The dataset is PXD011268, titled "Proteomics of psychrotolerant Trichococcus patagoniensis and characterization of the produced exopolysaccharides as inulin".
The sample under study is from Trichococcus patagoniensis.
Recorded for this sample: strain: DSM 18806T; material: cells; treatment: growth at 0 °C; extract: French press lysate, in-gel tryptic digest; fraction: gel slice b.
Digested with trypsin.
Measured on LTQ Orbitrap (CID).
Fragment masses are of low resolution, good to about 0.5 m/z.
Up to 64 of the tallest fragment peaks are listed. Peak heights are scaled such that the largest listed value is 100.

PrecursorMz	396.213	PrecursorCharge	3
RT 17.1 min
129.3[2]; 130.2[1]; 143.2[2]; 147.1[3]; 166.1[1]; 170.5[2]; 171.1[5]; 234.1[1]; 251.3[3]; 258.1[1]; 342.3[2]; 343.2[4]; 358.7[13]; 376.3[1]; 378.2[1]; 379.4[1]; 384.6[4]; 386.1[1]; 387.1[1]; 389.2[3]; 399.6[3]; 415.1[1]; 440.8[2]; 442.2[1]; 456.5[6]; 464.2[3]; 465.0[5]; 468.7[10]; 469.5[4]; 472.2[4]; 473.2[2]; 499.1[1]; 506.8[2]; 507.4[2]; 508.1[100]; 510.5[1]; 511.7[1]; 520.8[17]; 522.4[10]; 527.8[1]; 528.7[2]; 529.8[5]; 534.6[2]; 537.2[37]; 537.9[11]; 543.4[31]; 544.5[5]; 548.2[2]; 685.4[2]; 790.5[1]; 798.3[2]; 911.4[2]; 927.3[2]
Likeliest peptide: IHRFEDLEK [99%]
Modifications: none | Elemental formula: C53H83N15O16 | Explained intensity: 27% | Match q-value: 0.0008 | From protein: ATP-binding cassette subfamily F protein uup (C8U37_1084, A0A2T5IKT8) | Position in protein: 287-295 | Protein's organism: Trichococcus patagoniensis | Residues whose order the peaks leave open: R3-D6
Assigned peaks: 147.1 -> y1, 251.3 -> b2, 358.7 -> y8^3+, 399.6 -> b6^2+, 456.5 -> b7^2+, 468.7 -> y7^2+, 520.8 -> b8^2+, 537.2 -> y8^2+